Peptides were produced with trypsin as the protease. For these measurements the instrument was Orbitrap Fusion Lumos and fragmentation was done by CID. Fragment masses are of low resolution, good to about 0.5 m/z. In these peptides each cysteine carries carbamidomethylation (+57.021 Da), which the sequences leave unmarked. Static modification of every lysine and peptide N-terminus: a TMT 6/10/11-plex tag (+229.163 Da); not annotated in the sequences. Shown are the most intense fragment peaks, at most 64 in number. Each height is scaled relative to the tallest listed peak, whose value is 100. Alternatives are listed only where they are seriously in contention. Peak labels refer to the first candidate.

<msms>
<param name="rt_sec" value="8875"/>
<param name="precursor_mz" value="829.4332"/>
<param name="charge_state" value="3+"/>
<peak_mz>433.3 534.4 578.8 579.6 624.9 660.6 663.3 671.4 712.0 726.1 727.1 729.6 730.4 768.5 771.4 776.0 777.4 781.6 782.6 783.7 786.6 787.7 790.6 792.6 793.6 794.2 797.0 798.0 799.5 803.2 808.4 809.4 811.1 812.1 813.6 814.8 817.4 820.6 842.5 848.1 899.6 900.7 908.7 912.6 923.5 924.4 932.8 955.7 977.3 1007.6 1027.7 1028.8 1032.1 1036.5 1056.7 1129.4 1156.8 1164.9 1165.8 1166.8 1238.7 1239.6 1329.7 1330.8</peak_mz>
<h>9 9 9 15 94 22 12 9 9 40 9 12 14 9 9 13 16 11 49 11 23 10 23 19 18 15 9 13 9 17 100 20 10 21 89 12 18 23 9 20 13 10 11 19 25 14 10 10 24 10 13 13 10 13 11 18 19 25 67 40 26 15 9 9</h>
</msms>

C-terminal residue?
Lysine, K.

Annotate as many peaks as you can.
433.3 is y2 | 534.4 is y3 | 663.3 is y4 | 792.6 is y5 | 923.5 is y6 | 1036.5 is y7 | 1238.7 is y9 | 624.9 is b7^2+ | 660.6 is b8^2+ | 726.1 is b9^2+ | 782.6 is b10^2+ | 848.1 is b11^2+ | 912.6 is b12^2+ | 977.3 is b13^2+ | 1027.7 is b14^2+ | 924.4 is y6 iso1 | 1239.6 is y9 iso1

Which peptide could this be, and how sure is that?
1) SLCEKGDAMIMEETGK (confidence 99%)